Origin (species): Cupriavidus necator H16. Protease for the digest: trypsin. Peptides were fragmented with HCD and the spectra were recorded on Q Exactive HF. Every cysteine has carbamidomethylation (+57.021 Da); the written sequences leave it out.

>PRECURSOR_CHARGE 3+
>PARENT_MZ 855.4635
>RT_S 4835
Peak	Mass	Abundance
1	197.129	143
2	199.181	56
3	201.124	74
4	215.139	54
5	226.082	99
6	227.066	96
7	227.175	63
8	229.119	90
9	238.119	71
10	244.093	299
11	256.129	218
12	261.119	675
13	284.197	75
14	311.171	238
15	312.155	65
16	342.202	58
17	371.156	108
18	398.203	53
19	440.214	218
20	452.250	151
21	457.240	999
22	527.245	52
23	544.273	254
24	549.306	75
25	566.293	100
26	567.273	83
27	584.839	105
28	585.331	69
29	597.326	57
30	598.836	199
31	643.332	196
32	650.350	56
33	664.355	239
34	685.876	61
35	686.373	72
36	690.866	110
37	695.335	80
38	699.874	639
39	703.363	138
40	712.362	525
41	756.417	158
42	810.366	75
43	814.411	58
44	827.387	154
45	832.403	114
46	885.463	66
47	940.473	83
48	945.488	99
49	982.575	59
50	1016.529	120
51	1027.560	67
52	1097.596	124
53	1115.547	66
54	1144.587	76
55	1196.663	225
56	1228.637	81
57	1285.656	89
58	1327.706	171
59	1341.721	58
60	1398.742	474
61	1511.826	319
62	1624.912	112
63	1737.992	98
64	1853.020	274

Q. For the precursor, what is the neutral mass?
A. Mass (neutral) 2563.369 Da, computed as (m/z − 1.00728) × 3.

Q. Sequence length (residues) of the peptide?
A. 24 residues in total.

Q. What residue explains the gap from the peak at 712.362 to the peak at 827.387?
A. The gap amounts to 115.025; the matching residue is aspartate (D) at residue mass 115.027.

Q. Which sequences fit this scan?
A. GILTEAQIRDVMALLLDPASPVNQ
Confidence in the match: 99%

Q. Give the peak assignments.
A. [(197.129, "int(PV)"), (199.181, "int(IL-28)"), (201.124, "int(LD-28)"), (215.139, "int(LT)"), (227.175, "int(IL)"), (229.119, "int(LD)"), (238.119, "int(PAS-18)"), (244.093, "y2-17"), (256.129, "int(PAS)"), (261.119, "y2"), (284.197, "b3"), (311.171, "int(PVN)"), (342.202, "int(LLD)"), (371.156, "int(DPAS)"), (398.203, "int(SPVN)"), (440.214, "y4-17"), (452.250, "int(PASPV)"), (457.240, "y4"), (527.245, "y5-17"), (544.273, "y5"), (549.306, "b10^2"), (566.293, "int(PASPVN)"), (598.836, "b11^2"), (664.355, "b12^2"), (690.866, "b13-18^2"), (695.335, "y7-17"), (699.874, "b13^2"), (712.362, "y7"), (756.417, "b14^2"), (810.366, "y8-17"), (827.387, "y8"), (940.473, "y9"), (982.575, "b9"), (1097.596, "b10"), (1196.663, "b11"), (1327.706, "b12"), (1398.742, "b13"), (1511.826, "b14"), (1624.912, "b15"), (1737.992, "b16"), (1853.020, "b17")]